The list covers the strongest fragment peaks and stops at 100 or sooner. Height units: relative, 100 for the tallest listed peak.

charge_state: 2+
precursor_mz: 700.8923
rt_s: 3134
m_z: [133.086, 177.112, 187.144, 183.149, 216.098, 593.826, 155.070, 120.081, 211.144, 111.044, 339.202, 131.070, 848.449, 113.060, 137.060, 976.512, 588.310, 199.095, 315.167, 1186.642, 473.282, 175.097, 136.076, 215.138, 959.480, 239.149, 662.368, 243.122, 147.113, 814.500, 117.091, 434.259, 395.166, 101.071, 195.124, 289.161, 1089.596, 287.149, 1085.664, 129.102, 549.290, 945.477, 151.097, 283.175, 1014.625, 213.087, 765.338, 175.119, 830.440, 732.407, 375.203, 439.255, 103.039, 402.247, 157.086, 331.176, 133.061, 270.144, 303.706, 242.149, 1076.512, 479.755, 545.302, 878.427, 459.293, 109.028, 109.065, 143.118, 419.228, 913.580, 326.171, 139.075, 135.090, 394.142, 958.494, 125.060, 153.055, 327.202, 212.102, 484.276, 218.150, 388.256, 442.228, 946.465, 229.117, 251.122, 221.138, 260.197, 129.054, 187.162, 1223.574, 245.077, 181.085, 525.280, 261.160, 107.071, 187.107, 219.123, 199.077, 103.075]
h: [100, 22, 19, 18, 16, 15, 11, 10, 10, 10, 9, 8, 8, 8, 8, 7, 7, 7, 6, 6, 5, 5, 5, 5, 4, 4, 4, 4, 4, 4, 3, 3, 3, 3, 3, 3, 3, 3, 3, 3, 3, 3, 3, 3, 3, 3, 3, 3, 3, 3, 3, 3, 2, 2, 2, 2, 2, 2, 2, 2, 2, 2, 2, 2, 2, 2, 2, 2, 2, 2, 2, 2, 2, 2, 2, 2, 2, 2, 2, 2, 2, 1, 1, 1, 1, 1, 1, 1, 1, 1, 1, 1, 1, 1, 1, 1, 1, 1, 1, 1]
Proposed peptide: TLPIQWIDSSLK
Confidence: near certain
Other contenders: n/a
Mass error: -0.8 ppm
Intensity explained: 20%
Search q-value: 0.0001
Precursor neutral mass: 1399.770 Da
Order taken from the database: T1-L2
Assigned peaks:
- imm. Q, 101.071
- y1-H2O, 129.102
- y1, 147.113
- a2, 187.144
- b2, 215.138
- y2, 260.197
- y4, 434.259
- y8-H2O²⁺, 479.755
- y9²⁺, 545.302
- y5, 549.290
- y10²⁺, 593.826
- y6, 662.368
- y7-H2O, 830.440
- y7, 848.449
- y8-H2O, 958.494
- y8-NH3, 959.480
- y8, 976.512
- y9, 1089.596
- y10, 1186.642

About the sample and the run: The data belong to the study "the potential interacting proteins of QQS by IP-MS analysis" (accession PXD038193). The biological source of the sample is Arabidopsis thaliana. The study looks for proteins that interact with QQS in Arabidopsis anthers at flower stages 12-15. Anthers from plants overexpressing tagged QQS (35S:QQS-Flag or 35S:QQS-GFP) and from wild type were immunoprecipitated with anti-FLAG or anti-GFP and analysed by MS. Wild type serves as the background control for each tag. Cleavage enzyme: trypsin. Note that the data were acquired on LTQ with HCD fragmentation.